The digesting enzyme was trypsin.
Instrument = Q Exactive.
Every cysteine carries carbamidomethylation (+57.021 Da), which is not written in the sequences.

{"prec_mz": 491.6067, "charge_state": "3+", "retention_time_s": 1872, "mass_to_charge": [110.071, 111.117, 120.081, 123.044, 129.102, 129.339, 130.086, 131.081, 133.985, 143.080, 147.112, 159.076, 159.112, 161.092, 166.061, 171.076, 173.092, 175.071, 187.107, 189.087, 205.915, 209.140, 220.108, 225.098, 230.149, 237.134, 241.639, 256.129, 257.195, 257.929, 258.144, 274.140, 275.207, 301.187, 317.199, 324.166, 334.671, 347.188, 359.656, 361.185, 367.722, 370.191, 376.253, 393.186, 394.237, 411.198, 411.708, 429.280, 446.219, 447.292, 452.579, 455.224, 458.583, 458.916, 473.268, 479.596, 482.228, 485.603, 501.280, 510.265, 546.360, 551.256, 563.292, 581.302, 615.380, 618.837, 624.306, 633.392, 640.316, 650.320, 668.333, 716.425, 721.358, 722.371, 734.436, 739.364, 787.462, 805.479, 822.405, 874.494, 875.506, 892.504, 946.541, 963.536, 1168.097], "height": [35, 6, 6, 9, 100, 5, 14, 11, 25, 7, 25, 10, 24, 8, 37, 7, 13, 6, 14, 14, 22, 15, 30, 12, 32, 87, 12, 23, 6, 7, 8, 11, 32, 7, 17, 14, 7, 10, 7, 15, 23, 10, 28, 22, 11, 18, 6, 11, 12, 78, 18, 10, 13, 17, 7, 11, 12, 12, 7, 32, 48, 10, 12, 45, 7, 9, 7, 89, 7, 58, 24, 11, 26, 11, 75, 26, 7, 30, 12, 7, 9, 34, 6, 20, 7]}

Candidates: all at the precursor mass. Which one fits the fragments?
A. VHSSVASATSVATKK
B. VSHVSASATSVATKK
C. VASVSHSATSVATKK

The answer is A. Matched b and y ions stand at 22 for A, 20 for B and 17 for C.

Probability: 0.99
Ions assigned:
110.071,imm H
129.102,y1-H2O
130.086,y1-NH3
131.081,internal AS-CO
147.112,y1
159.076,internal AS
159.112,internal SV-CO
161.092,internal TS-CO
171.076,internal TS-H2O
173.092,internal AT
175.071,internal SS
187.107,internal SV
189.087,internal TS
209.140,a2
225.098,internal HS
230.149,internal TK
237.134,b2
256.129,internal SSV-H2O
257.195,y2-H2O
258.144,internal SVA
274.140,internal SSV
275.207,y2
301.187,internal ATK
317.199,y6^2
324.166,b3
334.671,b7^2
361.185,b8-H2O^2
367.722,y7^2
370.191,b8^2
376.253,y3
393.186,b4-H2O
394.237,y8-H2O^2
411.198,b4
411.708,b9-H2O^2
429.280,y4-H2O
447.292,y4
455.224,b10-H2O^2
458.583,y14^3
458.916,y14^3 iso1
473.268,y10-H2O^2
485.603,precursor-H2O^3
510.265,b5
546.360,y5
563.292,b6-H2O
581.302,b6
615.380,y6-H2O
618.837,y13^2
633.392,y6
650.320,b7-H2O
668.333,b7
716.425,y7-H2O
721.358,b8-H2O
734.436,y7
739.364,b8
787.462,y8-H2O
805.479,y8
822.405,b9-H2O
874.494,y9-H2O
892.504,y9
963.536,y10